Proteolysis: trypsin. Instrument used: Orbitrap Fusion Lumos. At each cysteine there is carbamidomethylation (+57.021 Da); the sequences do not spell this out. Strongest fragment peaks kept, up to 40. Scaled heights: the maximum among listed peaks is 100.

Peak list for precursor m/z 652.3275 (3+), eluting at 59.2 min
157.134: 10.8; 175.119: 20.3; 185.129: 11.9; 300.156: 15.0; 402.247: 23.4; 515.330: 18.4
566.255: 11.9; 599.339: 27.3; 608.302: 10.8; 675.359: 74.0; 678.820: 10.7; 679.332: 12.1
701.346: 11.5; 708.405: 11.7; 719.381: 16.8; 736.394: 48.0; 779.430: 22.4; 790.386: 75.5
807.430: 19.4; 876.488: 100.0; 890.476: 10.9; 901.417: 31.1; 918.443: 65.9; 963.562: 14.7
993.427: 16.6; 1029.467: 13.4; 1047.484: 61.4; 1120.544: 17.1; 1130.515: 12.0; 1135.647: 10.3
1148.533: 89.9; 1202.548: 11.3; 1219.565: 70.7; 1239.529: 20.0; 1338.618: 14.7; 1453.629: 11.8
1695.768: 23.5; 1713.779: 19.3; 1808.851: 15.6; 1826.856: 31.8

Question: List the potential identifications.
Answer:
- KLELDHATEQDCINIR - 99%

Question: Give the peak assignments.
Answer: 175.119 -> y1; 402.247 -> y3; 515.330 -> y4; 566.255 -> y9-NH3++; 599.339 -> b5; 675.359 -> y5; 678.820 -> y11++; 708.405 -> a6; 719.381 -> b6-NH3; 736.394 -> b6; 790.386 -> y6; 807.430 -> b7; 890.476 -> b8-H2O; 901.417 -> y7-NH3; 918.443 -> y7; 1029.467 -> y8-H2O; 1047.484 -> y8; 1130.515 -> y9-H2O; 1148.533 -> y9; 1202.548 -> y10-NH3; 1219.565 -> y10; 1338.618 -> y11-H2O; 1453.629 -> y12-H2O; 1695.768 -> y14-H2O; 1713.779 -> y14; 1808.851 -> y15-H2O; 1826.856 -> y15

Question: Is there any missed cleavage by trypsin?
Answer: The sequence shows 1: after K1.

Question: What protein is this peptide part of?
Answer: Phosphotransferase (g.27757, A0A1B6F4G1, Cuerna arida), residues 384 to 399 (shared; other genes: 3).